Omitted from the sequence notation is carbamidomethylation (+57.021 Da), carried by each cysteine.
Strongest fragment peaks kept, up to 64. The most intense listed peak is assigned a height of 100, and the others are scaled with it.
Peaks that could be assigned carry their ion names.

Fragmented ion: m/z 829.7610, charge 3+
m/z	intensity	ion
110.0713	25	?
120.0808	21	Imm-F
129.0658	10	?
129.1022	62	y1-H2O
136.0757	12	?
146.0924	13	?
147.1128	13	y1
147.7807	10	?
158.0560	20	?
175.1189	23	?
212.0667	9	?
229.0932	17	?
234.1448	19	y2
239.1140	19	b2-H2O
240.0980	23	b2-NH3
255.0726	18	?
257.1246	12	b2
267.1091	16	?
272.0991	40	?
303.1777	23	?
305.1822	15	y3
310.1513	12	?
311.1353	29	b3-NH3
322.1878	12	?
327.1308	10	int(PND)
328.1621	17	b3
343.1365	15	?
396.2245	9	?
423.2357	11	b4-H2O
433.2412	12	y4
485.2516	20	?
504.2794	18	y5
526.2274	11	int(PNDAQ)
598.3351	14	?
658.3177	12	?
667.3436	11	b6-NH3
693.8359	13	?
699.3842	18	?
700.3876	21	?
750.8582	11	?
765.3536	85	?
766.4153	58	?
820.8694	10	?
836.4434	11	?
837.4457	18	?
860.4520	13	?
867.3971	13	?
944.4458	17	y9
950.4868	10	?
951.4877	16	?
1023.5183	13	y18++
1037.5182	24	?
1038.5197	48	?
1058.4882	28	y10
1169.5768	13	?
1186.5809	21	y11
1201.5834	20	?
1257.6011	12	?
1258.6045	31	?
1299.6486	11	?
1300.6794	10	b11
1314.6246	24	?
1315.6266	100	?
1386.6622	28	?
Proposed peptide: QQAIKDLNEFLKNNPNDAQASK with an M+1 precursor (confidence 90%)
Modified residues: none
Theoretical neutral mass: 2485.2561 Da

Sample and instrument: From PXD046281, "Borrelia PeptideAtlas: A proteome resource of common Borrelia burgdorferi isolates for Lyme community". Sample origin: Borreliella burgdorferi. Conditions of this sample: run type: fraction series; strain: B31-5A4; extract: total proteome, high pH reversed-phase fractionation; fraction: fraction 6.